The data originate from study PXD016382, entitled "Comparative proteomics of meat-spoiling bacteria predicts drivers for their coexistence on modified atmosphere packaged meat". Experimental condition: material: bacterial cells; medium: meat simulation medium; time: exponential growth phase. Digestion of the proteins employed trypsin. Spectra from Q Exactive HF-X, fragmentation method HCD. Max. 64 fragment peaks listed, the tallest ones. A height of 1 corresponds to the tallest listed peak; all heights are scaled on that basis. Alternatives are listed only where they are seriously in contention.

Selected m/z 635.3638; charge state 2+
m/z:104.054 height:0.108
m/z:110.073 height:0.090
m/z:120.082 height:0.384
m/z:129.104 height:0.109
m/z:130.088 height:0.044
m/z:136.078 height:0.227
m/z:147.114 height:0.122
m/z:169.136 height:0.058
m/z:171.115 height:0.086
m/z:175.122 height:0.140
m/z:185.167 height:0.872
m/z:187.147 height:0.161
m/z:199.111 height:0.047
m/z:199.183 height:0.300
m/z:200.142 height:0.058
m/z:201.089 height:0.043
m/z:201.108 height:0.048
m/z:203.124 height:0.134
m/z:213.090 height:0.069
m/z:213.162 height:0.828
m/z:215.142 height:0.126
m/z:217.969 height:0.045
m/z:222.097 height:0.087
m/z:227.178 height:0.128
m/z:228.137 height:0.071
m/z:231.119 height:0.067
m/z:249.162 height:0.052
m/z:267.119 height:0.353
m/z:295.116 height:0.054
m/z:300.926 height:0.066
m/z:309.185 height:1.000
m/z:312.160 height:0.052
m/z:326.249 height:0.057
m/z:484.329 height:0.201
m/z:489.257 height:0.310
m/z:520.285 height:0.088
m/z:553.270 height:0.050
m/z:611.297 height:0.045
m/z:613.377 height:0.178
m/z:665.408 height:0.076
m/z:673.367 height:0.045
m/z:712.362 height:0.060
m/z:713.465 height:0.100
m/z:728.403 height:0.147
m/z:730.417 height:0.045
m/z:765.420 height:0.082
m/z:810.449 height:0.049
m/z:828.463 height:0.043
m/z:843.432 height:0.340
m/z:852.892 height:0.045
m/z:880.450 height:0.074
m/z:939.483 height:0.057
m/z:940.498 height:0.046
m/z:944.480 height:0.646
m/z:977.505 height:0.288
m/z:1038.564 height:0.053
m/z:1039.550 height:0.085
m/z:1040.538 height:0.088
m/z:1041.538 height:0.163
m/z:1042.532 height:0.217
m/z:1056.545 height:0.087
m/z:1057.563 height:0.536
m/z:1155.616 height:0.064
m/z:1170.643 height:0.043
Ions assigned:
175.122  y1 +R
484.329  y4 +PIV
613.377  y5 +E
728.403  y6 +D
843.432  y7 +D
944.480  y8 +T
1057.563  y9 +L
1170.643  y10 +L
213.162  b2 +VL
326.249  b3 +L
1039.550  y9-H2O
1040.538  y9-NH3
520.285  y9-H2O++
185.167  a2
ID: VLLTDDEPIVR (0.99)
Mods: none | Molecular formula: C56H96N14O19 | Explained intensity: 41% | Bonds covered: 8 of 10 | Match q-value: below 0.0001 | Taxon: Leuconostoc gasicomitatum | Order not fixed by the main ion series: P8-V10